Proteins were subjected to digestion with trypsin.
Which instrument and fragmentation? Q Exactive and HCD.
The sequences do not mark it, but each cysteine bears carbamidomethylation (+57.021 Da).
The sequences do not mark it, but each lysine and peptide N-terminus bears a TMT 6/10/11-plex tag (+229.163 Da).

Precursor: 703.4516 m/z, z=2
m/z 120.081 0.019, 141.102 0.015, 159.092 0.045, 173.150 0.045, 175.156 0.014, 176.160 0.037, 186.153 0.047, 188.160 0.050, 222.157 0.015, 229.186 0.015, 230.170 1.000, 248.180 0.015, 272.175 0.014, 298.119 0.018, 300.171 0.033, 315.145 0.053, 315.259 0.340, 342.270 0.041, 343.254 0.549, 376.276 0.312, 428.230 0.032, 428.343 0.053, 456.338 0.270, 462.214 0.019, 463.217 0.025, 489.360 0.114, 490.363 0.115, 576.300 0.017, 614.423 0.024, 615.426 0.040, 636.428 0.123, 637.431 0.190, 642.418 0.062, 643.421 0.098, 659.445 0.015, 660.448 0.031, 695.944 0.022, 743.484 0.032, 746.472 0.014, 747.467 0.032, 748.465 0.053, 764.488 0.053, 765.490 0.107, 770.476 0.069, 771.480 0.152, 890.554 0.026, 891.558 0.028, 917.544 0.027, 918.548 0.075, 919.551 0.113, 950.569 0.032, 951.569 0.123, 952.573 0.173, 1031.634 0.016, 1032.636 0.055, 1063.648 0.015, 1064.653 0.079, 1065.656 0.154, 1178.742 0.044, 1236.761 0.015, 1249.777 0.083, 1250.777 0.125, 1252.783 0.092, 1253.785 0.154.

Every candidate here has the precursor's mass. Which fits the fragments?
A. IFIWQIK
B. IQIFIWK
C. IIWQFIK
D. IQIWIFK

C: IIWQFIK.

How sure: 99%
Labelled peaks: 120.081 is Imm-F | 159.092 is Imm-W | 230.170 is intact tag | 315.259 is a(1) | 343.254 is b(1) | 376.276 is y(1) | 428.230 is internal IWQ | 428.343 is a(2) | 456.338 is b(2) | 462.214 is internal WQF | 489.360 is y(2) | 614.423 is a(3) | 636.428 is y(3) | 642.418 is b(3) | 746.472 is y(4)-H2O | 747.467 is y(4)-NH3 | 764.488 is y(4) | 770.476 is b(4) | 917.544 is b(5) | 950.569 is y(5) | 1063.648 is y(6)